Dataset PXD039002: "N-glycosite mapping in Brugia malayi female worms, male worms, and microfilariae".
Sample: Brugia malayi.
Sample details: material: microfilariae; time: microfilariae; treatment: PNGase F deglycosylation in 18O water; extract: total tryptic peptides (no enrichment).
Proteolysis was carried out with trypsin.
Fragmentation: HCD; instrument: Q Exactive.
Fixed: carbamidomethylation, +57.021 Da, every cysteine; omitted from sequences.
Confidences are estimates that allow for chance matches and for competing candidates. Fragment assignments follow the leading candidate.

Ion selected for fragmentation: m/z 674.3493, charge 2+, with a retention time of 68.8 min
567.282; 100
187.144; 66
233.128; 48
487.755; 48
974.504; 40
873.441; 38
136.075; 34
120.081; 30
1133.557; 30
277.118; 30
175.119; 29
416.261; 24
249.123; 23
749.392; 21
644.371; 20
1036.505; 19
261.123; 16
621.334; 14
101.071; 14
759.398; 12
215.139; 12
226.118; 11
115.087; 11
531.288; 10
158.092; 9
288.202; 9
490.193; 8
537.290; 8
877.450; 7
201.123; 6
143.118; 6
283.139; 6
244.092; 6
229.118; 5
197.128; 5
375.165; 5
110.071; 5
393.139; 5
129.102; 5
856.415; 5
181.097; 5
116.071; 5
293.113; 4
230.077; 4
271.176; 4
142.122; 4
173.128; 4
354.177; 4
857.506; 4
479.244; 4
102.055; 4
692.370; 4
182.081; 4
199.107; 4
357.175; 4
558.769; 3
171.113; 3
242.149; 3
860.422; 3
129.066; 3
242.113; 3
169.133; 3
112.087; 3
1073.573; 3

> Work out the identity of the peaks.
ion	m/z
y1	175.119
y2	288.202
y3	416.261
y4	531.288
y5	644.371
y6	759.398
y7	873.441
y8	1036.505
y9	1133.557
y9 2+	567.282
b2	215.139
y1-NH3	158.092
y2-NH3	271.176
y7-NH3	856.415
y9-NH3 2+	558.769
b2-H2O	197.128
a2	187.144
internal DL-CO	201.123
internal DL	229.118
internal ND	230.077
internal PY-CO	233.128
internal QI	242.149
internal DQ	244.092
internal PY	261.123
internal LDQ	357.175
internal PYN	375.165
internal YND	393.139
internal PYND	490.193
immonium Q	101.071
immonium R-NH3	112.087
immonium Y	136.075

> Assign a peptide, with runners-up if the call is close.
TLPYNDLDQIR
Probability: 99%
Lower-ranked matches: none in contention
Probably mixed in: FEVPQGAPTFTR, charge 2, m/z 675.35; its peaks: b2 277.118, y5 621.334, y6 692.370, y7 749.392, y8 877.450, y9 974.504, y10 1073.573